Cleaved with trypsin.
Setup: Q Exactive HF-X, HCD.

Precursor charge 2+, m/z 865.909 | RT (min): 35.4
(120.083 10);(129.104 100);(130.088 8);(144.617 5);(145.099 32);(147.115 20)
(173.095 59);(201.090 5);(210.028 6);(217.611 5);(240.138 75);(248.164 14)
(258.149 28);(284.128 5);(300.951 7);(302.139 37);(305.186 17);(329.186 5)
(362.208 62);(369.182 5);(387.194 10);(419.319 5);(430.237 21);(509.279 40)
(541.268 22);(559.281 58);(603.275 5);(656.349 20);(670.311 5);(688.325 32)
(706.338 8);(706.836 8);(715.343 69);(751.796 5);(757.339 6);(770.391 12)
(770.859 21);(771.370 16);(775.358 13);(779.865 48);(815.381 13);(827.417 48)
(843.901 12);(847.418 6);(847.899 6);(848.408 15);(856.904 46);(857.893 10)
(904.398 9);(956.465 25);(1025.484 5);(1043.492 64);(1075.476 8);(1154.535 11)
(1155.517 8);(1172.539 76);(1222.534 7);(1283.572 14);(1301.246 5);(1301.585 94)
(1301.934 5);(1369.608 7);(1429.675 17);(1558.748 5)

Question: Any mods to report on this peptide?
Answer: Modifications to report: none.

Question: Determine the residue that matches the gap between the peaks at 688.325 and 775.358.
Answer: Between the peaks lies a gap of 87.033, matching serine (S), for which the residue mass is 87.032.

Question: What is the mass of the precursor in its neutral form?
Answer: 1729.803 Da, obtained as 2 × (m/z − 1.00728).

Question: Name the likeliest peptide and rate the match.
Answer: TAEKEESEGNFFGGTK
P(correct): 0.99
Other candidates: nothing close

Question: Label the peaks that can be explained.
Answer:
ion	m/z
immonium F	120.083
y1-H2O	129.104
y1-NH3	130.088
a2	145.099
y1	147.115
b2	173.095
internal AE	201.090
internal EK-H2O	240.138
y2	248.164
internal EK	258.149
b3-H2O	284.128
b3	302.139
y3	305.186
internal AEK	329.186
y4	362.208
internal EKE-H2O	369.182
internal EKE	387.194
b4	430.237
y5	509.279
b5-H2O	541.268
b5	559.281
y6	656.349
b6-H2O	670.311
b6	688.325
y13-H2O++	706.338
y13-NH3++	706.836
y13++	715.343
b7-H2O	757.339
y7	770.391
y14-H2O++	770.859
b7	775.358
y14++	779.865
y15++	815.381
y8	827.417
precursor-H2O++	856.904
b8	904.398
y9	956.465
y10-H2O	1025.484
y10	1043.492
b10	1075.476
y11-H2O	1154.535
y11-NH3	1155.517
y11	1172.539
b11	1222.534
y12-H2O	1283.572
y12	1301.585
b12	1369.608
y13	1429.675